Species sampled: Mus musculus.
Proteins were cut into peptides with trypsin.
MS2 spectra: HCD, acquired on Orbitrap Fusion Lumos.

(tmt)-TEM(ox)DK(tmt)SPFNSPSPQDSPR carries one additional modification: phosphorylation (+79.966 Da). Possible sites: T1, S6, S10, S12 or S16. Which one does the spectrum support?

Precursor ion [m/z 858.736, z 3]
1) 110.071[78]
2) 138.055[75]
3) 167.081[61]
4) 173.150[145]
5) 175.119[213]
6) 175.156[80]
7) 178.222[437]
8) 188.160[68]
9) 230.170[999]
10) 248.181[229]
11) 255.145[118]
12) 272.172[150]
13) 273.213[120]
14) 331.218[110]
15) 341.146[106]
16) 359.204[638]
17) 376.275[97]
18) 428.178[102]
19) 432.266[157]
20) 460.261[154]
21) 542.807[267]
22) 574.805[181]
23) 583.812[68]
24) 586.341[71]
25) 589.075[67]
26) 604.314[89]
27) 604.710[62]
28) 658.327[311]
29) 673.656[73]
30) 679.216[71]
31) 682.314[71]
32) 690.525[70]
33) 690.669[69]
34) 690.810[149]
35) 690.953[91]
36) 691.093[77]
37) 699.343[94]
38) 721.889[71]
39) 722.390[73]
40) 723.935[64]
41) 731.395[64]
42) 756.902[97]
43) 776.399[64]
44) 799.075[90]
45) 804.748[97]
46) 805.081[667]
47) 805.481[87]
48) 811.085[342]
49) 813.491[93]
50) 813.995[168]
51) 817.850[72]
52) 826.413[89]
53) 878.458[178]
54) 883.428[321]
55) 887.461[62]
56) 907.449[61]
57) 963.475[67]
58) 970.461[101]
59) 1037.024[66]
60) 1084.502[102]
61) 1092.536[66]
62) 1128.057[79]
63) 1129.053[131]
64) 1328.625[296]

y9 at 970.461, y10 at 1084.502 and y12 at 1328.625 can be matched with the modification on S6, but not with it on S10. Agreement with b1 at 331.218 and b2 at 460.261 is found for S6 but not for T1. Putting the modification on S6 matches y8 at 883.428, y10 at 1084.502 and y12 at 1328.625; putting it on S12 does not. It is on S6, making the peptide (tmt)-TEM(ox)DK(tmt)S(ph)PFNSPSPQDSPR.

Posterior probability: 99%
Matched peaks: 230.170 tag ion | 359.204 y3 | 883.428 y8 | 658.327 b4-64 | 1328.625 y12 | 175.119 y1 | 574.805 b6-98(2+) | 432.266 a2 | 460.261 b2 | 272.172 y2 | 255.145 y2-17 | 331.218 b1 | 341.146 internal PQD | 1084.502 y10 | 428.178 internal SPQD | 970.461 y9 | 699.343 y6 | 682.314 y6-17